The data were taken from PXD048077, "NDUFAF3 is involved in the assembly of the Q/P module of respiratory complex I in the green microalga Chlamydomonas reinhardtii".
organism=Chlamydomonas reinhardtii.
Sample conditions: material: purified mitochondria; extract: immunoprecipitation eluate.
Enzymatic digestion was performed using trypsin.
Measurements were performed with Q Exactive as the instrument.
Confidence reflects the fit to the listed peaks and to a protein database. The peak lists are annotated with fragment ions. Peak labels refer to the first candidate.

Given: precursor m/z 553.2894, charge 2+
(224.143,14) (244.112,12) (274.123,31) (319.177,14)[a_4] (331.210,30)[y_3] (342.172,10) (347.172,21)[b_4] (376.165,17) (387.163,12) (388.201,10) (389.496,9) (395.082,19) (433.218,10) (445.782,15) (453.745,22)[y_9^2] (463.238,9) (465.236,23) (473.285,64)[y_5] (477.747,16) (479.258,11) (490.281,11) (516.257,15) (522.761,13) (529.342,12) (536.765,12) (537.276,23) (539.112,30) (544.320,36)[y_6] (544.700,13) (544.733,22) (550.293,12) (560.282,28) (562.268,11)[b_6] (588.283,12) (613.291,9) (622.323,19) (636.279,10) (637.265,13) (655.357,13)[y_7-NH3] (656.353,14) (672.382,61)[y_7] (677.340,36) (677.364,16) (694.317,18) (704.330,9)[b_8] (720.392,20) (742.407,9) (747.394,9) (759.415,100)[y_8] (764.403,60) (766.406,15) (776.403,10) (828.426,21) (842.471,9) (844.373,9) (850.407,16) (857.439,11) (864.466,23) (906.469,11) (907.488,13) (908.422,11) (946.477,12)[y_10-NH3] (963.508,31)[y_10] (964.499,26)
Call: AAGFSQAAAVGR (0.99)
Mods: none; Calculated mass: 1104.5676 Da; Intensity explained: 34%; Backbone bonds with an ion: 8 of 11; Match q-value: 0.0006; Source protein: Selenide, water dikinase (CHLRE_13g562501v5, A0A2K3CZ09); Taxon: Chlamydomonas reinhardtii; Order taken from the database: V10-R12